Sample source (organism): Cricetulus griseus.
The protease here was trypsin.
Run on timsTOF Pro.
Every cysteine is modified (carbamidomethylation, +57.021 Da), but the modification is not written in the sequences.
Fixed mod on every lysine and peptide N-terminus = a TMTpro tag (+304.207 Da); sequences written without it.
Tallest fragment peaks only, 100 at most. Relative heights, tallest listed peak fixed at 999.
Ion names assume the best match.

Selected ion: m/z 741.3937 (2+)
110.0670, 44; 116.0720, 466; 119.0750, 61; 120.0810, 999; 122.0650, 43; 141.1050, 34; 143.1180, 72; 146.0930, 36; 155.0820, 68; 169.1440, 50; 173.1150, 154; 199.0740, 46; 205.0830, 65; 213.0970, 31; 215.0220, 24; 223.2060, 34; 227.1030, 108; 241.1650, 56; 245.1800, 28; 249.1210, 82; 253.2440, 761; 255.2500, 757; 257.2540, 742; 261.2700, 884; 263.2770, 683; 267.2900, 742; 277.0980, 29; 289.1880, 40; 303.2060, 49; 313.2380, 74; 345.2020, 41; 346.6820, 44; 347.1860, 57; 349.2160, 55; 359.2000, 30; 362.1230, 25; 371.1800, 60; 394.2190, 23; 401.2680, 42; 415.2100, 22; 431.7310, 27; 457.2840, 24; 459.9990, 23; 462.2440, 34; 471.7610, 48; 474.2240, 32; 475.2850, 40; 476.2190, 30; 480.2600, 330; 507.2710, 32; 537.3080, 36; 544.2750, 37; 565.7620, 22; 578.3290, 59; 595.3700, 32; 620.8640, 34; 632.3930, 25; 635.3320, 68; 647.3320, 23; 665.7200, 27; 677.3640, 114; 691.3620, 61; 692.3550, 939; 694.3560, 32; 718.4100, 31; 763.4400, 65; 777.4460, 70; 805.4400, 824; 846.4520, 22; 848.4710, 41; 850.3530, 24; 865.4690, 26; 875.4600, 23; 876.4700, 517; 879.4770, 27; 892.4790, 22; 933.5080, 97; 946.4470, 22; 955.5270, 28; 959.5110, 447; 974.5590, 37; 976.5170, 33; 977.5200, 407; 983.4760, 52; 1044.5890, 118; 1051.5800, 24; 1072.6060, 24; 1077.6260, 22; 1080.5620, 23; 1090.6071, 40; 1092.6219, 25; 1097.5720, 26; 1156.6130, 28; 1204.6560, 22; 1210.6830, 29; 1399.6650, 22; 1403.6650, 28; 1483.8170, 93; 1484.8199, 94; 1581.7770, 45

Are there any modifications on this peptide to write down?
Modifications to report: none.

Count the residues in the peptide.
12 amino acid residues.

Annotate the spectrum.
116.0720	y1 +P
677.3640	y6
507.2710	b2 +SD
635.3320	b4 +AG
692.3550	b5 +G
805.4400	b6 +L
876.4700	b7 +A
977.5200	b8 +T
1090.6071	b9 +I
227.1030	y2-H2O
959.5110	b8-H2O
1072.6060	b9-H2O
777.4460	a6
120.0810	imm. F

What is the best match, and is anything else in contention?
1) SDAGGLATIFEP 99%

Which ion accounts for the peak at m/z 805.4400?
For m/z 805.4400, the assignment is b6: the first 6 residues (SDAGGL), charge 1+.

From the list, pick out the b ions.
b2, b4, b5, b6, b7, b8 and b9.